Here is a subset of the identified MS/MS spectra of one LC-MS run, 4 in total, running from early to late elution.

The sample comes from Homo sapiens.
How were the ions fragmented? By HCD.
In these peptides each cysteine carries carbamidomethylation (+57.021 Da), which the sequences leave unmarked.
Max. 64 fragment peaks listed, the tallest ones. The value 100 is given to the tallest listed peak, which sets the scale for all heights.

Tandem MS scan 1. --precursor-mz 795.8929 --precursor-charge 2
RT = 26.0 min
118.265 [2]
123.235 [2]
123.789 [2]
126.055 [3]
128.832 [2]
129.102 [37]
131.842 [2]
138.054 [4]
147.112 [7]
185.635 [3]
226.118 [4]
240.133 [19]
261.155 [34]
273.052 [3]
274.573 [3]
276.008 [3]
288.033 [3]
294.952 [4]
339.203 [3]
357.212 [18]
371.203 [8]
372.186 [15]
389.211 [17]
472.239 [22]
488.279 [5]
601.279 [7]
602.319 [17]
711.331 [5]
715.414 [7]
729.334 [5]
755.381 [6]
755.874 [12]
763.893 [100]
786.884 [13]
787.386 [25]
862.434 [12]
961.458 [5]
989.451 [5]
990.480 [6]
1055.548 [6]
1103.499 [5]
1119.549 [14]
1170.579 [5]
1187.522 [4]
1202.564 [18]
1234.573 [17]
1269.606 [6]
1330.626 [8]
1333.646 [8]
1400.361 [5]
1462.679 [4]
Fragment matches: y1 +K at 147.112, y2 +N at 261.155, y3 +Q at 389.211, y4 +V at 488.279, y5 +N at 602.319, y6 +L at 715.414, y7 +M(ox) at 862.434, y9 +EQ at 1119.549, y10 +D at 1234.573, y11 +V at 1333.646, y12 +E at 1462.679, b3 +KEV at 357.212, b4 +D at 472.239, b5 +E at 601.279, b6 +Q at 729.334, b8 +M(ox)L at 989.451, b9 +N at 1103.499, b10 +V at 1202.564, b11 +Q at 1330.626, y1-H2O at 129.102, y3-H2O at 371.203, y3-NH3 at 372.186, y9-CH4SO at 1055.548, b2-H2O at 240.133, b3-H2O at 339.203, b6-H2O at 711.331, a8 at 961.458, precursor-CH4SO++ at 763.893, precursor-H2O++ at 786.884, precursor-NH3++ at 787.386
Proposed sequence: KEVDEQM(ox)LNVQNK
Estimated confidence: 99%
Formula: C65H111N19O25S
Neutral mass: 1589.771 Da
Residues whose order the peaks leave open: none

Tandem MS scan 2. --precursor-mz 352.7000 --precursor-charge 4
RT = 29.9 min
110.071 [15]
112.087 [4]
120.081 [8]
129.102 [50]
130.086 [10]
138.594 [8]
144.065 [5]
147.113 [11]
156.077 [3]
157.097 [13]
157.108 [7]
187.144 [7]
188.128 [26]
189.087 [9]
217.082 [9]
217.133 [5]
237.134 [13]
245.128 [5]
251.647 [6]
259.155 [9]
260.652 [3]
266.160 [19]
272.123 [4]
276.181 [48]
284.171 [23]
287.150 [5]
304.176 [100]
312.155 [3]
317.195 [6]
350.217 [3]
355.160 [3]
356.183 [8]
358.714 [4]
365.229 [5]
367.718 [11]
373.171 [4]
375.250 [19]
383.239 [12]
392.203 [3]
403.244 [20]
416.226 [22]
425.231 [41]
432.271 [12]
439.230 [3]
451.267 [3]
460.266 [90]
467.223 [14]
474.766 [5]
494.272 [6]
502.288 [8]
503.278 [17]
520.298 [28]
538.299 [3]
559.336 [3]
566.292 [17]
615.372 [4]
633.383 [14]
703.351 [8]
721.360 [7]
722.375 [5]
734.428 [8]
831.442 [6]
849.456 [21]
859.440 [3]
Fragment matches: y1 +K at 147.113, y2 +H at 284.171, y3 +V at 383.239, y4 +H at 520.298, y4++ at 260.652, y5 +I at 633.383, y5++ at 317.195, y6 +T at 734.428, y6++ at 367.718, y7 +D at 849.456, y7++ at 425.231, y8++ +V at 474.766, y9++ +G at 503.278, b1 +(carb)-L at 157.097, y1-NH3 at 130.086, y2-H2O at 266.160, y3-H2O at 365.229, y4-H2O at 502.288, y6-H2O++ at 358.714, y7-H2O at 831.442, y7-H2O++ at 416.226, y9-H2O++ at 494.272, a1 at 129.102, internal GVD at 272.123, internal IHV at 350.217, internal GVDT at 373.171, internal TIHV at 451.267, internal DTIH at 467.223, imm H at 110.071, imm F at 120.081
Proposed sequence: (carb)-LFVGVDTIHVHK
Estimated confidence: 99%
Formula: C65H102N18O17
Neutral mass: 1406.771 Da
Residues whose order the peaks leave open: F2-V3

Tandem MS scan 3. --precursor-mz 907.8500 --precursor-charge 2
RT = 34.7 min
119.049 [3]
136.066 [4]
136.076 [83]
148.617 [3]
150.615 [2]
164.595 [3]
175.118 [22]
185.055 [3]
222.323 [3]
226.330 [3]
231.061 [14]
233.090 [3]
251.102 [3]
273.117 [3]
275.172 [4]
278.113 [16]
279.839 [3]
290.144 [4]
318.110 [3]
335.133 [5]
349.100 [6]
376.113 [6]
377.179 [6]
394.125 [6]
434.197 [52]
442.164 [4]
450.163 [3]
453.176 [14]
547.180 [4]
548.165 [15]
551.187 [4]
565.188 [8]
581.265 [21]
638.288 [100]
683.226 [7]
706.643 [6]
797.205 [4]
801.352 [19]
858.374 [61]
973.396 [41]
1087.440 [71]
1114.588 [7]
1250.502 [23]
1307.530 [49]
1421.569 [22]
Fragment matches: y1 +R at 175.118, y2 +D at 290.144, y3 +S at 377.179, y4 +G at 434.197, y5 +F at 581.265, y6 +G at 638.288, y7 +Y at 801.352, y8 +G at 858.374, y9 +D at 973.396, y10 +N at 1087.440, y11 +Y at 1250.502, y12 +G at 1307.530, y13 +N at 1421.569, b2 +DD at 231.061, b3 +Y at 394.125, b5 +NG at 565.188, y2-NH3 at 273.117, b3-H2O at 376.113, b5-H2O at 547.180, b5-NH3 at 548.165, internal YN at 278.113, internal YNG at 335.133, internal DYNG at 450.163, imm Y at 136.076
Proposed sequence: DDYNGYNDGYGFGSDR
Estimated confidence: 99%
Formula: C77H99N21O31
Neutral mass: 1813.685 Da
Residues whose order the peaks leave open: none

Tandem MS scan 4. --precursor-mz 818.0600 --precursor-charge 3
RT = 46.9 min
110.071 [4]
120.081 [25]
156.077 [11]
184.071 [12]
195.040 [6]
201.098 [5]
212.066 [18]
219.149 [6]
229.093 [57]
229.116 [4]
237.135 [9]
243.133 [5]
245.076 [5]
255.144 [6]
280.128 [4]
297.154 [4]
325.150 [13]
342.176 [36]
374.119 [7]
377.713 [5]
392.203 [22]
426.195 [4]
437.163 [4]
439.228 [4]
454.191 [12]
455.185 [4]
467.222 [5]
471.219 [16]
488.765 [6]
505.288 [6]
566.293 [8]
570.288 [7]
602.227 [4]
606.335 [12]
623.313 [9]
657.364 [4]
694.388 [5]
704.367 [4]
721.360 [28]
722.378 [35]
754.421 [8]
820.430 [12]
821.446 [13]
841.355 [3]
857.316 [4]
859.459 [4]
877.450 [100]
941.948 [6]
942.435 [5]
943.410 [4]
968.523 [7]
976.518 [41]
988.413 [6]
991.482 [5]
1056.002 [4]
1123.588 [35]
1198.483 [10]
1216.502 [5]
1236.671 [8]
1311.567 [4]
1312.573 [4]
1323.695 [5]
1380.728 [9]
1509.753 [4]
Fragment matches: y1 +H at 156.077, y2 +V at 255.144, y3 +H at 392.203, y4 +I at 505.288, y5 +T at 606.335, y6 +D at 721.360, y7 +V at 820.430, y8 +G at 877.450, y8++ at 439.228, y9 +V at 976.518, y9++ at 488.765, y10 +F at 1123.588, y11 +L at 1236.671, y12 +S at 1323.695, y13 +G at 1380.728, y14 +E at 1509.753, y17++ +EDE at 941.948, y18++ +V at 991.482, y19++ +E at 1056.002, b2 +NN at 229.093, b3 +L at 342.176, b4 +E at 471.219, b5 +V at 570.288, b8 +EDE at 943.410, b11 +EGS at 1216.502, y2-H2O at 237.135, b2-NH3 at 212.066, b3-NH3 at 325.150, b4-NH3 at 454.191, b11-H2O at 1198.483, b12-H2O at 1311.567, a2 at 201.098, internal EV at 229.116, internal LE at 243.133, internal ED at 245.076, internal EDE at 374.119, internal DTIH at 467.222, imm H at 110.071, imm F at 120.081, b12-H2O isotope at 1312.573
Proposed sequence: NNLEVEDEEGSLFVGVDTIHVH
Estimated confidence: 99%
Formula: C106H162N28O39
Neutral mass: 2451.158 Da
Residues whose order the peaks leave open: E6-E8